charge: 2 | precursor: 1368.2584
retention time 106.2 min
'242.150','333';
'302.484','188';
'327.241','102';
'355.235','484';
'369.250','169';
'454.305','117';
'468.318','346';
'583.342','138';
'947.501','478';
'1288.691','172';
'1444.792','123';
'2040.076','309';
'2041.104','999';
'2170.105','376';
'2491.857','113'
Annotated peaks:
947.501: y9
1288.691: y12
1444.792: y14
2040.076: y20
242.150: b3
355.235: b4
468.318: b5
327.241: a4
369.250: AAII internal
Putative peptide: VAAIIVEPIQGEAGVVELPEGYLAAAR
Conf.: favoured
Not ruled out: VAALIVEPIQGEAGVVELPEGYLAAAR [outside chance]
The I/L forms fit the peaks equally well.

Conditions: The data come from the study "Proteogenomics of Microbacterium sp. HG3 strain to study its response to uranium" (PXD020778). The sample was taken from Microbacterium sp. Sample conditions: strain: HG3. Enzyme used for proteolysis: trypsin. The instrument in this experiment was Q Exactive HF.